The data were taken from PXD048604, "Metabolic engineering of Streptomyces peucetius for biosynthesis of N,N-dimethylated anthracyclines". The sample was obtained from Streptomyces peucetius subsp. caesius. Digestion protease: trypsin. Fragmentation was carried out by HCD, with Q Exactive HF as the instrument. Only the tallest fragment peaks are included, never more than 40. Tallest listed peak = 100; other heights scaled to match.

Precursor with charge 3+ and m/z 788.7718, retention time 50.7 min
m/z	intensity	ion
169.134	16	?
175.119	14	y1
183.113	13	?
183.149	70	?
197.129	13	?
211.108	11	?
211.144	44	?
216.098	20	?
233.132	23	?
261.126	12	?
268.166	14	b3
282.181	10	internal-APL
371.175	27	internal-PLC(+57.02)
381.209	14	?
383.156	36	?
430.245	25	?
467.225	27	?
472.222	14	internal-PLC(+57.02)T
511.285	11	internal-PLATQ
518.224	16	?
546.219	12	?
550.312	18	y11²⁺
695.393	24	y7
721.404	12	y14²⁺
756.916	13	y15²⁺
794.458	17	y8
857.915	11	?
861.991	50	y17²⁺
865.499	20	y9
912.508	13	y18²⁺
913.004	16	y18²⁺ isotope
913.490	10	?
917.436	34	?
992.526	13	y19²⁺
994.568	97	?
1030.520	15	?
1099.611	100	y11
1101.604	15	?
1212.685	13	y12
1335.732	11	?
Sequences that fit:
* VAPLC(+57.02)TPLATQLPHAVGLAHAAR	0.98
Mods: carbamidomethylation on C5
Formula: C105H174N32O28S
Monoisotopic mass: 2363.2896 Da
Precursor error: +1.7 ppm
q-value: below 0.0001
From protein: Pyruvate dehydrogenase (Acetyl-transferring) E1 component subunit alpha (pdhA, A0ABY6IHU1)
Residues whose order the peaks leave open: V1-P3, P7-L8, T10-Q11, P13-H14, G17-A22